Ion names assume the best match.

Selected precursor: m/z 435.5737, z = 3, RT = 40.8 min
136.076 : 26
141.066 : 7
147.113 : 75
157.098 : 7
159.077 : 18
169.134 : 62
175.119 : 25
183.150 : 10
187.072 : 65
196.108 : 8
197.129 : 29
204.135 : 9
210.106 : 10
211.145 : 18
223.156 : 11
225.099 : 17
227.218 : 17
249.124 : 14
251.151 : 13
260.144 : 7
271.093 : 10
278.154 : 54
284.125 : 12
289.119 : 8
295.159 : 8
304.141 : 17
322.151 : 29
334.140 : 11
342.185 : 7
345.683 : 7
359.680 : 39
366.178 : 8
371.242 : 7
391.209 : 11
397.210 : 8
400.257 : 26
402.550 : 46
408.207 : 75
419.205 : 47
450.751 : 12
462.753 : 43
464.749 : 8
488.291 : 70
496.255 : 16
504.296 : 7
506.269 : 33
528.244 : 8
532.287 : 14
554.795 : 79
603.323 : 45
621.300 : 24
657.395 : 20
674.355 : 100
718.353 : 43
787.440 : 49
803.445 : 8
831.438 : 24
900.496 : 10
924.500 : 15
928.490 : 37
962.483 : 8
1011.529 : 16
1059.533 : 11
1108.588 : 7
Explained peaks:
* 147.113 = y1
* 159.077 = internal-GE-CO
* 169.134 = a2
* 183.150 = internal-PL-CO
* 187.072 = internal-GE
* 197.129 = b2
* 211.145 = internal-PL
* 223.156 = internal-HI-CO
* 225.099 = internal-SH
* 251.151 = internal-HI
* 260.144 = y2-H2O
* 278.154 = y2
* 284.125 = internal-GEP
* 304.141 = internal-PSH-H2O
* 322.151 = internal-PSH
* 342.185 = internal-PLM
* 397.210 = internal-IGEP
* 402.550 = y11^3
* 419.205 = internal-PPSH
* 462.753 = y8^2
* 488.291 = y4
* 506.269 = y9^2
* 532.287 = internal-PPSHI
* 554.795 = y10^2
* 603.323 = y11^2
* 621.300 = internal-PSHIGE
* 674.355 = y6
* 787.440 = y7
* 924.500 = y8
* 1011.529 = y9
* 1108.588 = y10
Interpretation: VPPSHIGEPLMK
Reliability: confident
Theoretical neutral mass: 1303.6958 Da | Precursor mass error: +2.6 ppm | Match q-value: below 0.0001 | Observed mass: 1303.699 Da

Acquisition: Organism(s): Danio rerio. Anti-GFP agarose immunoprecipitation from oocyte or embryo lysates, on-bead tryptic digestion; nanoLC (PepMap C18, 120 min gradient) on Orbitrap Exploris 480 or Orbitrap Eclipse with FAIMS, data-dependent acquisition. Peptides were generated by digestion with trypsin. Fragmentation = HCD.